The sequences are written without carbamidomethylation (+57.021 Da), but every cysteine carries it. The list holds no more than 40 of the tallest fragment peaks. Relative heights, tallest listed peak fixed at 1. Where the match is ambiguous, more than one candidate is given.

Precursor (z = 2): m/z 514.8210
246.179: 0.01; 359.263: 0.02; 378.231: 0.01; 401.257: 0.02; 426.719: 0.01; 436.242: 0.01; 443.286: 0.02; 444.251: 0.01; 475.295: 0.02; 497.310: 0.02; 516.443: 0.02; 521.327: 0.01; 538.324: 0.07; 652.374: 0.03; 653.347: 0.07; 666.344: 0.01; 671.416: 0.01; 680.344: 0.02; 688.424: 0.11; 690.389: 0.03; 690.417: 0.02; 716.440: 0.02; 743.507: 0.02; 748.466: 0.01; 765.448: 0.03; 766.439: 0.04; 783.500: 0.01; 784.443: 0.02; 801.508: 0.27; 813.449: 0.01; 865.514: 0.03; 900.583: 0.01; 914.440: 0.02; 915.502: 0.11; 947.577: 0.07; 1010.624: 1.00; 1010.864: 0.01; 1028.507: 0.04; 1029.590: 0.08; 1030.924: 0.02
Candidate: QVLK[+86.0368]DLVK
Assignment confidence: probable
Mods: hydroxyisobutyrylation on K4
Formula: C47H85N11O14
Error: -0.3 ppm
Intensity explained: 31%
Cleavages seen: 5 of 7
Protein match: Eukaryotic translation initiation factor 3 subunit E (Eif3e, P60229)
Organism: Mus musculus
Measured neutral mass: 1027.627 Da
Order not fixed by the main ion series: K4-D5, V7-K8
Peak assignments: y2 246.179, y3 359.263, y6 2+ 401.257, b4-NH3 538.324, b5-H2O 652.374, b5-NH3 653.347, y5 688.424, b6-H2O 765.448, b6-NH3 766.439, y6-H2O 783.500, y6 801.508, b7-NH3 865.514, y7 900.583

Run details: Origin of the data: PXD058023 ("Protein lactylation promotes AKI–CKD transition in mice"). Sample: Mus musculus. Cleavage enzyme: trypsin. The experiment used timsTOF Pro as its mass spectrometer. Processing: isotope clusters collapsed and converted to charge 1; other peaks left as measured.